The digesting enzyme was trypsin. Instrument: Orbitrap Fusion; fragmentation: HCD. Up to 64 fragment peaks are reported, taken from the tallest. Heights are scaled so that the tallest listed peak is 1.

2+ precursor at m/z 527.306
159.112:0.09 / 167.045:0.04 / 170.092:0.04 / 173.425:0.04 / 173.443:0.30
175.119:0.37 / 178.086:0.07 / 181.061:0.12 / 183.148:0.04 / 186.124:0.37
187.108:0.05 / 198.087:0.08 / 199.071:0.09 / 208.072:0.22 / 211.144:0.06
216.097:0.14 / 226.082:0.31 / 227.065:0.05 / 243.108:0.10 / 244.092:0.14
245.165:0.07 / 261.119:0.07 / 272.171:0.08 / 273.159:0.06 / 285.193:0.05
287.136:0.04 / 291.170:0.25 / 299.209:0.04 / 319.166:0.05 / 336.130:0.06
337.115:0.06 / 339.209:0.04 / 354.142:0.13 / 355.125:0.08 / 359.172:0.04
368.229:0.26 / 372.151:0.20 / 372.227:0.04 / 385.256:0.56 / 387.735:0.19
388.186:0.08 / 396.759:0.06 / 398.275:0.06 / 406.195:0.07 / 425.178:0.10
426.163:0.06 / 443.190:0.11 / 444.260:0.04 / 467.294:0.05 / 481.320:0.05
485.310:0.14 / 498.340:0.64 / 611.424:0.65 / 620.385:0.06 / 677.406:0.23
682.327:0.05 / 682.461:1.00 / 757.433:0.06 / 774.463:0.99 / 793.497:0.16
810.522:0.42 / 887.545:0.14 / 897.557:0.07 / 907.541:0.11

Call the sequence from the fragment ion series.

Since the precursor at m/z 527.306 has charge 2+, its neutral mass is 1052.597 Da.

The y-ion series, read from the C-terminus, with a start of 19.018 (water plus a proton):
y1 175.119: +156.101 = R
y3 385.256: +210.137 = a gap that fits L/I + P (order open)
y4 498.340: +113.084 = L/I
y5 611.424: +113.084 = L/I
y6 682.461: +71.037 = A
y7 810.522: +128.061 = Q
y8 897.557: +87.035 = S
End of the y ladder to MH+: 156.05 = N with the terminal +42.01

b series, N-terminal residue first, counted from a proton (1.007):
b2 244.092: +243.085 = a gap that fits D + Q, or E + N, or G + W (order open)
b3 372.151: +128.059 = Q
b4 443.190: +71.039 = A

Sequence with mass gaps: [Acetyl]-NSQALL<gap 210.137>R. Any L could be I.

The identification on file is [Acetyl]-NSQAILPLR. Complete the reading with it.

The gap of 210.137 is PL, calculated 210.137.
Total: 1052.598 Da calculated, 1052.597 Da from the precursor.

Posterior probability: 85%
Fragment ions: y1 = 175.119 | internal-LP-CO = 183.148 | internal-LP = 211.144 | a2 = 216.097 | b2-H2O = 226.082 | b2-NH3 = 227.065 | b2 = 244.092 | internal-SQA = 287.136 | b3-H2O = 354.142 | b3-NH3 = 355.125 | y3-NH3 = 368.229 | b3 = 372.151 | y3 = 385.256 | b4-H2O = 425.178 | b4-NH3 = 426.163 | b4 = 443.190 | y4 = 498.340 | y5 = 611.424 | y6 = 682.461 | y7-NH3 = 793.497 | y7 = 810.522 | y8 = 897.557